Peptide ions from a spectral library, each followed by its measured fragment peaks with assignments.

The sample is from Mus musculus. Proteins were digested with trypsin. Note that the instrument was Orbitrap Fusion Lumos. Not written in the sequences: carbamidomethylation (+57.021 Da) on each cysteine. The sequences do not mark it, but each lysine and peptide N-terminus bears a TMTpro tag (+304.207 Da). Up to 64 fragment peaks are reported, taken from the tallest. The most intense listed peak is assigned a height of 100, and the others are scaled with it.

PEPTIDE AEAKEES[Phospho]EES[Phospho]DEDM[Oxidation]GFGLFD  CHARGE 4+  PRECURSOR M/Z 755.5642
120.0806=100% [immonium F], 143.1178=3%, 152.0564=3%, 177.1020=4% [int(GF-CO)], 205.0639=4% [int(M[Oxidation]G)], 205.0967=3% [int(GF)], 230.1699=6%, 233.1647=2%
262.1181=2% [int(GFG)], 263.0693=3% [int(DM[Oxidation])], 281.1130=30% [y(2)], 305.2141=6% [tag ion], 320.0910=2% [int(DM[Oxidation]G)], 374.1013=3%, 376.2511=6% [b(1)], 388.2874=4%
414.1332=3%, 451.3198=11%, 505.2939=8% [b(2)], 548.3715=3%, 576.3300=5% [b(3)], 711.6556=5%, 736.6667=3%, 783.4171=2%
822.3596=3%, 831.9254=4%, 1003.4564=3%, 1008.6325=39% [b(4)], 1109.6788=5% [a(5)], 1137.6750=34% [b(5)], 1216.0471=3%, 1238.7174=3% [a(6)]
1266.7172=21% [b(6)], 1283.7430=3%, 1335.7380=14% [b(7)-H3PO4], 1436.7837=4%, 1464.7806=46% [b(8)-H3PO4], 1593.8236=15% [b(9)-H3PO4], 1691.7975=4% [b(9)], 1759.8577=16%
1777.8708=41%, 1875.8459=10% [b(11)-H3PO4], 1905.9125=10%, 1906.9133=16%, 1923.9366=3%, 1967.9150=3%, 1985.9181=12%, 2003.9255=34%
2021.9399=48%, 2101.9009=8%, 2119.9158=15% [b(13)-H3PO4], 2133.9917=5%, 2143.9890=8%, 2150.9680=11%, 2161.9980=9%, 2168.9763=7%
2188.9680=3%, 2207.9836=4%, 2225.9917=13%, 2263.0618=9%, 2281.0725=16%, 2323.9707=5% [b(15)-H3PO4], 2366.0886=10%, 2379.0449=7%
Probability correct: 99%